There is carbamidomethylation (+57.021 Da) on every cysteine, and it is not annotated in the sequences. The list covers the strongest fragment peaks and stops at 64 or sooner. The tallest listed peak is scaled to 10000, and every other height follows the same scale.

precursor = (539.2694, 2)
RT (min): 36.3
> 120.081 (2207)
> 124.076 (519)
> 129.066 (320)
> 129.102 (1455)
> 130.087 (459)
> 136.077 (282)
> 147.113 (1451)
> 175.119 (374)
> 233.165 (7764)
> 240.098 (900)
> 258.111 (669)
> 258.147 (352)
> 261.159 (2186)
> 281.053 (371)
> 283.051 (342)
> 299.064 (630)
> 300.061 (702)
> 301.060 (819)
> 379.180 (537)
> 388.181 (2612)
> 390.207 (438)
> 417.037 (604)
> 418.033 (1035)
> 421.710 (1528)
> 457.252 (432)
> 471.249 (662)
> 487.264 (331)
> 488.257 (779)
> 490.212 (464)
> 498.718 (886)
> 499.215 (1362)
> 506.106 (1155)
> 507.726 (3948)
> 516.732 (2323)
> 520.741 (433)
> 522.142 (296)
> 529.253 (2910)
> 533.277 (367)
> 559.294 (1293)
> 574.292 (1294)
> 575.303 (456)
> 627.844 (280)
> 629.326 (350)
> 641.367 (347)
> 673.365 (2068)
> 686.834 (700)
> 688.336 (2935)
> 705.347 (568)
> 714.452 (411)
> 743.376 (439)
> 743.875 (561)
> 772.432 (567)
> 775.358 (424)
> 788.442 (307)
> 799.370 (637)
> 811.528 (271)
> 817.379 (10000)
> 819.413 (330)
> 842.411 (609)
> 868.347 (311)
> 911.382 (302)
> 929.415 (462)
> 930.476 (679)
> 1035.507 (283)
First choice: FIEEANQAR [99%]
Modified residues: none; Chemical formula: C46H72N14O16; Calculated monoisotopic mass: 1076.5251 Da; Intensity explained: 39%; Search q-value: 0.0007; From protein: U4/U5/U6 small nuclear ribonucleoprotein prp3 (prp3, Q09856); Position in protein: 194-202; Precursor neutral mass: 1076.524 Da; Order not shown by the fragments: F1-I2, N6-A8
Fragment matches:
> 120.081 (2207) [immonium F]
> 124.076 (519) [unknown]
> 129.066 (320) [unknown]
> 129.102 (1455) [unknown]
> 130.087 (459) [unknown]
> 136.077 (282) [unknown]
> 147.113 (1451) [unknown]
> 175.119 (374) [y1]
> 233.165 (7764) [a2]
> 240.098 (900) [unknown]
> 258.111 (669) [unknown]
> 258.147 (352) [unknown]
> 261.159 (2186) [b2]
> 281.053 (371) [unknown]
> 283.051 (342) [unknown]
> 299.064 (630) [unknown]
> 300.061 (702) [unknown]
> 301.060 (819) [unknown]
> 379.180 (537) [unknown]
> 388.181 (2612) [unknown]
> 390.207 (438) [unknown]
> 417.037 (604) [unknown]
> 418.033 (1035) [unknown]
> 421.710 (1528) [unknown]
> 457.252 (432) [unknown]
> 471.249 (662) [unknown]
> 487.264 (331) [unknown]
> 488.257 (779) [y4]
> 490.212 (464) [unknown]
> 498.718 (886) [unknown]
> 499.215 (1362) [unknown]
> 506.106 (1155) [unknown]
> 507.726 (3948) [unknown]
> 516.732 (2323) [unknown]
> 520.741 (433) [unknown]
> 522.142 (296) [unknown]
> 529.253 (2910) [unknown]
> 533.277 (367) [unknown]
> 559.294 (1293) [y5]
> 574.292 (1294) [unknown]
> 575.303 (456) [unknown]
> 627.844 (280) [unknown]
> 629.326 (350) [unknown]
> 641.367 (347) [unknown]
> 673.365 (2068) [unknown]
> 686.834 (700) [unknown]
> 688.336 (2935) [y6]
> 705.347 (568) [unknown]
> 714.452 (411) [unknown]
> 743.376 (439) [unknown]
> 743.875 (561) [unknown]
> 772.432 (567) [unknown]
> 775.358 (424) [unknown]
> 788.442 (307) [unknown]
> 799.370 (637) [y7-H2O]
> 811.528 (271) [unknown]
> 817.379 (10000) [y7]
> 819.413 (330) [unknown]
> 842.411 (609) [unknown]
> 868.347 (311) [unknown]
> 911.382 (302) [unknown]
> 929.415 (462) [unknown]
> 930.476 (679) [unknown]
> 1035.507 (283) [unknown]

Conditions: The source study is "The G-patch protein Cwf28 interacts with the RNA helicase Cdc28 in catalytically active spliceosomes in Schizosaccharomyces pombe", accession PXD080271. Species of origin: Schizosaccharomyces pombe. The sample: strain: h- cwf28-TAP::KanMX4; genotype: Cwf28 C-terminally TAP-tagged; material: tandem affinity purification eluate from cells; treatment: bait: Cwf28-TAP; medium: YE + 5S, 32 °C; extract: tandem affinity purification, tryptic digest. Protein digestion was performed with trypsin. Spectra from LTQ Orbitrap Elite, fragmentation method HCD.